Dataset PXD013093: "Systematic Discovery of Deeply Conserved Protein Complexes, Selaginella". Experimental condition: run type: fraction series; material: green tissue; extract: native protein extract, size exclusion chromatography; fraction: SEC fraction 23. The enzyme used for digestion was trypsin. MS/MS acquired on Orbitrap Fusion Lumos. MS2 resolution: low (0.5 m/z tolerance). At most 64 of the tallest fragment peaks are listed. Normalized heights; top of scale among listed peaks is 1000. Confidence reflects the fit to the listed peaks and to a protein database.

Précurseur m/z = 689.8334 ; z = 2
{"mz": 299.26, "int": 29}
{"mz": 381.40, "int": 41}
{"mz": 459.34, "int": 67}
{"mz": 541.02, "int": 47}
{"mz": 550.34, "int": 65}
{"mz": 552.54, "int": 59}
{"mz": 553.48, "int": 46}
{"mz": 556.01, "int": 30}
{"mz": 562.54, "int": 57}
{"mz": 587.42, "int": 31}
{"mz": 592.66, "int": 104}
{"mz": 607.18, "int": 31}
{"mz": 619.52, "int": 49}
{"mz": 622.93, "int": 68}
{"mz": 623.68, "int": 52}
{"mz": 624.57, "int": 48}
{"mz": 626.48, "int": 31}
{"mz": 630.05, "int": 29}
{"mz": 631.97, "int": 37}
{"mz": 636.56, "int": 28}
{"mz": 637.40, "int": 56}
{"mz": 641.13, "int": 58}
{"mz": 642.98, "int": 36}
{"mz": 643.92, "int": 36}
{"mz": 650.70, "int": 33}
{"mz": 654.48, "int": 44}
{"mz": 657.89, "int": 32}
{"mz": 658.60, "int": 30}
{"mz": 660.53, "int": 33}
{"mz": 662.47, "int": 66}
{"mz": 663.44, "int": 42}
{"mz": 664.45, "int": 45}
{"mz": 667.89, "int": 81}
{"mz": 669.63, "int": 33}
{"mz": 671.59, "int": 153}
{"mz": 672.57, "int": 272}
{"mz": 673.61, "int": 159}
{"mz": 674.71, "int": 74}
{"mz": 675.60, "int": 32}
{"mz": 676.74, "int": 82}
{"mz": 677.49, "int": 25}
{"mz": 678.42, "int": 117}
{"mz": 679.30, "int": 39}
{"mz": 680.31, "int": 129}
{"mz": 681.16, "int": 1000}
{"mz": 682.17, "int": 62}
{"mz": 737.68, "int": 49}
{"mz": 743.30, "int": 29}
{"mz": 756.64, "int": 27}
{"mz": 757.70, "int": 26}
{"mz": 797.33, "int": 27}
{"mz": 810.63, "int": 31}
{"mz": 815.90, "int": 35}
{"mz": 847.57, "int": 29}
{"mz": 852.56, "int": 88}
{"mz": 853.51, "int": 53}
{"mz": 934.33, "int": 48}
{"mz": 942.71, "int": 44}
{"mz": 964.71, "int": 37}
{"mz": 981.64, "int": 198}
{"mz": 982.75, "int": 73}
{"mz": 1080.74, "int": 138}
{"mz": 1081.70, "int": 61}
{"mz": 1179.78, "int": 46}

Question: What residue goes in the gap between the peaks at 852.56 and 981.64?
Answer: The residue matching the gap of 129.08 is glutamate (E), residue mass 129.04.

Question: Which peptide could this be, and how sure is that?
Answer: QAVVEDNAGNYAK (very strong)

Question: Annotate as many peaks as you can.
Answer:
681.16: parent-H2O²⁺
981.64: y9
1080.74: y10
852.56: y8
982.75: y9 iso1
1081.70: y10 iso1
552.54: y5
853.51: y8 iso1
737.68: y7
1179.78: y11
810.63: b8-NH3
299.26: b3
756.64: b7